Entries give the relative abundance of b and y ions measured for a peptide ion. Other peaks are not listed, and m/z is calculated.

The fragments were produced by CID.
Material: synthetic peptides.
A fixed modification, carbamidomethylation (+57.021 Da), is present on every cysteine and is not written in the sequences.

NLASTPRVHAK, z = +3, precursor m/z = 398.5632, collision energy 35
x=147.113 y=1 [y1] / x=218.150 y=1 [y2] / x=227.642 y=1 [y4++] / x=228.134 y=17 [b2] / x=299.171 y=3 [b3] / x=305.693 y=1 [y5++] / x=354.219 y=2 [y6++] / x=355.209 y=1 [y3] /
x=386.203 y=1 [b4] / x=404.743 y=2 [y7++] / x=448.259 y=18 [y8++] / x=454.277 y=1 [y4] / x=483.778 y=100 [y9++] / x=488.770 y=1 [b9++] / x=524.288 y=1 [b10++] / x=540.320 y=4 [y10++] /
x=610.378 y=1 [y5] / x=707.431 y=1 [y6] / x=839.473 y=1 [b8]

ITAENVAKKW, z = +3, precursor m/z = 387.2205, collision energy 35
x=205.097 y=1 [y1] / x=215.139 y=11 [b2] / x=231.147 y=1 [y3++] / x=266.666 y=1 [y4++] / x=286.176 y=1 [b3] / x=316.200 y=1 [y5++] / x=333.192 y=1 [y2] / x=373.221 y=2 [y6++] /
x=414.235 y=1 [b8++] / x=415.219 y=1 [b4] / x=461.287 y=1 [y3] / x=473.261 y=100 [y8++] / x=478.282 y=1 [b9++] / x=523.785 y=77 [y9++] / x=529.262 y=32 [b5] / x=532.324 y=1 [y4] /
x=628.330 y=1 [b6] / x=631.393 y=1 [y5] / x=699.367 y=1 [b7] / x=745.436 y=1 [y6] / x=827.462 y=1 [b8] / x=874.478 y=1 [y7]

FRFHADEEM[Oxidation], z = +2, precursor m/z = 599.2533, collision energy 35
x=295.096 y=8 [y2] / x=304.177 y=13 [b2] / x=330.174 y=1 [b5++] / x=374.134 y=5 [y6++] / x=387.688 y=27 [b6++] / x=424.138 y=4 [y3] / x=447.669 y=1 [y7++] / x=451.245 y=7 [b3] /
x=452.209 y=22 [b7++] / x=516.730 y=100 [b8++] / x=525.719 y=6 [y8++] / x=539.165 y=16 [y4] / x=588.304 y=48 [b4] / x=610.202 y=10 [y5] / x=659.341 y=46 [b5] / x=747.261 y=7 [y6] /
x=774.368 y=44 [b6] / x=894.330 y=15 [y7] / x=903.411 y=29 [b7] / x=1032.453 y=43 [b8] / x=1050.431 y=2 [y8]

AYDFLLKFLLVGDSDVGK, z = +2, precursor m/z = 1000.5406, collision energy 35
x=303.203 y=4 [y3] / x=350.135 y=6 [b3] / x=418.230 y=7 [y4] / x=445.235 y=7 [y9++] / x=497.203 y=8 [b4] / x=505.262 y=21 [y5] / x=556.313 y=8 [b9++] / x=575.311 y=2 [y11++] /
x=610.287 y=11 [b5] / x=620.289 y=9 [y6] / x=639.359 y=8 [y12++] / x=662.389 y=19 [b11++] / x=677.310 y=100 [y7] / x=695.901 y=6 [y13++] / x=723.371 y=31 [b6] / x=748.413 y=8 [b13++] /
x=752.443 y=14 [y14++] / x=776.378 y=45 [y8] / x=825.977 y=46 [y15++] / x=849.443 y=8 [b15++] / x=851.466 y=51 [b7] / x=883.490 y=27 [y16++] / x=889.463 y=46 [y9] / x=898.977 y=16 [b16++] /
x=927.488 y=17 [b17++] / x=1002.547 y=2 [y10] / x=1111.619 y=28 [b9] / x=1149.615 y=61 [y11] / x=1224.703 y=29 [b10] / x=1277.710 y=40 [y12] / x=1323.771 y=48 [b11] / x=1380.793 y=9 [b12] /
x=1390.794 y=20 [y13] / x=1495.820 y=25 [b13] / x=1503.878 y=9 [y14] / x=1582.852 y=2 [b14] / x=1650.947 y=3 [y15] / x=1697.879 y=12 [b15] / x=1765.974 y=6 [y16] / x=1796.947 y=12 [b16] /
x=1853.968 y=15 [b17]

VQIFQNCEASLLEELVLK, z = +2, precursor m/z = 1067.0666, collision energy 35
x=341.218 y=11 [b3] / x=359.265 y=19 [y3] / x=472.349 y=21 [y4] / x=488.287 y=13 [b4] / x=522.321 y=1 [y9++] / x=557.840 y=2 [y10++] / x=601.392 y=23 [y5] / x=616.345 y=17 [b5] /
x=702.376 y=11 [y12++] / x=730.388 y=60 [b6] / x=730.435 y=60 [y6] / x=759.398 y=4 [y13++] / x=823.427 y=30 [y14++] / x=843.519 y=66 [y7] / x=890.419 y=16 [b7] / x=896.961 y=54 [y15++] /
x=953.503 y=100 [y16++] / x=956.603 y=36 [y8] / x=1017.532 y=8 [y17++] / x=1019.461 y=21 [b8] / x=1043.635 y=86 [y9] / x=1090.499 y=17 [b9] / x=1114.672 y=49 [y10] / x=1177.531 y=12 [b10] /
x=1243.714 y=38 [y11] / x=1290.615 y=24 [b11] / x=1403.699 y=77 [b12] / x=1403.745 y=77 [y12] / x=1517.788 y=84 [y13] / x=1532.741 y=13 [b13] / x=1645.847 y=46 [y14] / x=1661.784 y=13 [b14] /
x=1774.868 y=19 [b15] / x=1792.915 y=50 [y15] / x=1873.936 y=17 [b16] / x=1905.999 y=10 [y16] / x=1987.021 y=2 [b17]

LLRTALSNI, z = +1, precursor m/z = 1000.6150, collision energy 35
x=333.177 y=1 [y3] / x=383.277 y=5 [b3] / x=446.261 y=1 [y4] / x=484.324 y=2 [b4] / x=517.298 y=1 [y5] / x=555.361 y=1 [b5] / x=618.346 y=1 [y6] / x=668.445 y=3 [b6] /
x=755.477 y=4 [b7] / x=774.447 y=4 [y7] / x=869.520 y=16 [b8] / x=887.531 y=100 [y8]